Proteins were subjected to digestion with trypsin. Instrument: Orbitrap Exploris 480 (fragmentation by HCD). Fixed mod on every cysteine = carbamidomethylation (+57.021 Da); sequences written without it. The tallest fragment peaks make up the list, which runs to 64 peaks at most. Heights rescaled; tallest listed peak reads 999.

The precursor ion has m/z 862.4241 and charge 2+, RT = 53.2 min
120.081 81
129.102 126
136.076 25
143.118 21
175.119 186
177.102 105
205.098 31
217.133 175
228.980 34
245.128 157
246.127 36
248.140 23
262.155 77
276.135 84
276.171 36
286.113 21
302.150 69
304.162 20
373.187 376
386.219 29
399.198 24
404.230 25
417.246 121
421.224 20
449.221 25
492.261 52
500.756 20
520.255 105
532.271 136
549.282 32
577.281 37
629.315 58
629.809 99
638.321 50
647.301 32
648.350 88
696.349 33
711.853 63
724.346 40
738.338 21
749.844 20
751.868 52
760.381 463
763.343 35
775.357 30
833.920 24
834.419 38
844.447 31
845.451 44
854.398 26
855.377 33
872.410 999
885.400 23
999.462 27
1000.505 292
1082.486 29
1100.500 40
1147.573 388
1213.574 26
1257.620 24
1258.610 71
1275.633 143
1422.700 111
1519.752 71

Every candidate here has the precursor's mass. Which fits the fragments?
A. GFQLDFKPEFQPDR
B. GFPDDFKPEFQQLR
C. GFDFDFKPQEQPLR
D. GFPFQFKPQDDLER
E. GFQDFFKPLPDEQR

D, sequence GFPFQFKPQDDLER.

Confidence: 99%
Fragment annotation: y(1) = 175.119, y(2) = 304.162, y(3) = 417.246, y(4) = 532.271, y(5) = 647.301, y(6) = 775.357, y(7) = 872.410, y(8) = 1000.505, y(8)^2 = 500.756, y(9) = 1147.573, y(10) = 1275.633, y(10)^2 = 638.321, y(11) = 1422.700, y(11)^2 = 711.853, y(12) = 1519.752, y(12)^2 = 760.381, y(13)^2 = 833.920, b(2) = 205.098, b(3) = 302.150, b(4) = 449.221, b(5) = 577.281, b(6) = 724.346, y(7)-H2O = 854.398, y(7)-NH3 = 855.377, y(10)-H2O = 1257.620, y(10)-NH3 = 1258.610, y(10)-H2O^2 = 629.315, y(10)-NH3^2 = 629.809, y(12)-NH3^2 = 751.868, a(2) = 177.102, a(4) = 421.224, a(5) = 549.282, a(6) = 696.349, FP-CO internal = 217.133, FP internal = 245.128, FQ-CO internal = 248.140, FQ internal = 276.135, FK internal = 276.171, PFQ internal = 373.187, QFK internal = 404.230, FPFQ internal = 520.255, PFQFK internal = 648.350, immonium F = 120.081, y(13)^2 13C = 834.419